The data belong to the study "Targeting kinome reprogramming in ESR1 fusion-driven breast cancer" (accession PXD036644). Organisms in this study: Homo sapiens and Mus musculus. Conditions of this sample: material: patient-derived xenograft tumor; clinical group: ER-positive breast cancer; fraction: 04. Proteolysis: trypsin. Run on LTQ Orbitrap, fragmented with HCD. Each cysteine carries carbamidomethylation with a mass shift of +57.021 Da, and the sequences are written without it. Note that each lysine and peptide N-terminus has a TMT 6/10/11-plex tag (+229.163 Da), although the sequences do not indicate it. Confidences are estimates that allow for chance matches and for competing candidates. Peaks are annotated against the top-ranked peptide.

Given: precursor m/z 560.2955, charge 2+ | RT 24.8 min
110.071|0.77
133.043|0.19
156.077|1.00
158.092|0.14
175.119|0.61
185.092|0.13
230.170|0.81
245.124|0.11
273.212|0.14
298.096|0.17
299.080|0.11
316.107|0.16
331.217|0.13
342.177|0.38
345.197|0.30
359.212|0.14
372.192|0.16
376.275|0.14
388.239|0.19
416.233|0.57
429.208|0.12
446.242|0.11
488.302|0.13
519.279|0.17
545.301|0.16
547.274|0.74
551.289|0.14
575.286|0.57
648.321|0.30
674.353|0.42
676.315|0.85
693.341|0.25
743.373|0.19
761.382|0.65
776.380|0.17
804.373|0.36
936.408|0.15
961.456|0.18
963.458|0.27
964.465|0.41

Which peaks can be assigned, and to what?
175.119,y1
545.301,y5
359.212,b1
446.242,b2
575.286,b3
674.353,b4
761.382,b5
158.092,y1-NH3
245.124,y2-NH3
342.177,y3-NH3
429.208,y4-NH3
372.192,y7-H2O++
743.373,b5-H2O
331.217,a1
551.289,precursor-H2O++
230.170,intact tag

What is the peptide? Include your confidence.
ESEVSPSR (99%)

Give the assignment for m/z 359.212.
The peak at m/z 359.212 is b1: the first residue (E), charge 1+.

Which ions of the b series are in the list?
b1, b2, b3, b4 and b5.